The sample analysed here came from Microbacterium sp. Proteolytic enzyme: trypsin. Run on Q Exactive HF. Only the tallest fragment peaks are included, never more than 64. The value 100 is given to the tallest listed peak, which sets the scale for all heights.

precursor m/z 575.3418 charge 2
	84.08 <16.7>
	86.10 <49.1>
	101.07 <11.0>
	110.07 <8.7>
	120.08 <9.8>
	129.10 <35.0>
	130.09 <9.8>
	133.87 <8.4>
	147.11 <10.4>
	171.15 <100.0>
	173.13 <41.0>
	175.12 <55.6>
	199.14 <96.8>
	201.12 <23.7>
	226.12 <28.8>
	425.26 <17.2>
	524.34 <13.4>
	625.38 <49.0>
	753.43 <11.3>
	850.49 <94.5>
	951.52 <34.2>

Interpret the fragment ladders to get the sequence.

The neutral mass is 1148.669 Da for the 2+ precursor at m/z 575.3418.

The y ions, taken from the C-terminus, build up from water plus a proton (19.018):
y1 175.12: +156.10 = R
y3 425.26: +250.14 = maybe H + L/I; order not shown
y4 524.34: +99.08 = V
y5 625.38: +101.04 = T
y6 753.43: +128.05 = Q
y7 850.49: +97.06 = P
y8 951.52: +101.03 = T
How far from the last y ion to MH+? 198.16 = tentatively V + V

So far the sequence reads [gap 198.16]TPQTV[gap 250.14]R, with masses in place of the unread parts.

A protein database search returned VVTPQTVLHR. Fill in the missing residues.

- VV: calculated 198.137, observed 198.16
- LH: calculated 250.143, observed 250.14
Peptide mass: 1148.667 Da (calculated).

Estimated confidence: high, 99%
Peak annotations:
- a2, 171.15
- b2, 199.14
- y7, 850.49
- y1, 175.12
- imm. L/I, 86.10
- y5, 625.38
- int VT-CO, 173.13
- y8, 951.52
- int PQ, 226.12
- int VT, 201.12
- y3, 425.26
- y4, 524.34
- y6, 753.43
- imm. Q, 101.07
- imm. H, 110.07